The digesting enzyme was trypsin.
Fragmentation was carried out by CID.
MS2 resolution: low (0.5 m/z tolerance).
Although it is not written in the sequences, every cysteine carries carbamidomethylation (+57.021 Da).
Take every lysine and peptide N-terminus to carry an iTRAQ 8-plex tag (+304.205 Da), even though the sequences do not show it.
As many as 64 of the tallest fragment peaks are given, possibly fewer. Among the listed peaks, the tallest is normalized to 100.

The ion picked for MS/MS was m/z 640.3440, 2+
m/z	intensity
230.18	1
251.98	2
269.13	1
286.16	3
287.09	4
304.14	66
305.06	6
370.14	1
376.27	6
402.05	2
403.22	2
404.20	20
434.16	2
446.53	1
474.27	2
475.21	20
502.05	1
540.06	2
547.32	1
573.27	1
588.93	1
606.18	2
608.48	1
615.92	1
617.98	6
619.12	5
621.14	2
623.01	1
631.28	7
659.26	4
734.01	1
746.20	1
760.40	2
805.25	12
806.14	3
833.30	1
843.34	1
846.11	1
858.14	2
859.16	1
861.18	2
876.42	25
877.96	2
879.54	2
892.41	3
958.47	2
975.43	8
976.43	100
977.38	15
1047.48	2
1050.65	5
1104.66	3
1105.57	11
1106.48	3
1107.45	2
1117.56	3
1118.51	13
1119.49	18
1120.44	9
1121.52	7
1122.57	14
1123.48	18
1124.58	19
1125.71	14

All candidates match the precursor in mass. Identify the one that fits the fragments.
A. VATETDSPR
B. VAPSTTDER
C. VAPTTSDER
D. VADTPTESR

Which one? B, VAPSTTDER.

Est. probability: 0.99
Annotation:
* 304.14 = y(2)+
* 805.25 = y(7)+
* 876.42 = y(8)+
* 404.20 = b(1)+
* 475.21 = b(2)+
* 659.26 = b(4)+
* 760.40 = b(5)+
* 976.43 = b(7)+
* 1105.57 = b(8)+
* 286.16 = y(2)-H2O+
* 287.09 = y(2)-NH3+
* 376.27 = a(1)+
* 806.14 = y(7)+ isotope
* 977.38 = b(7)+ isotope
* 1106.48 = b(8)+ isotope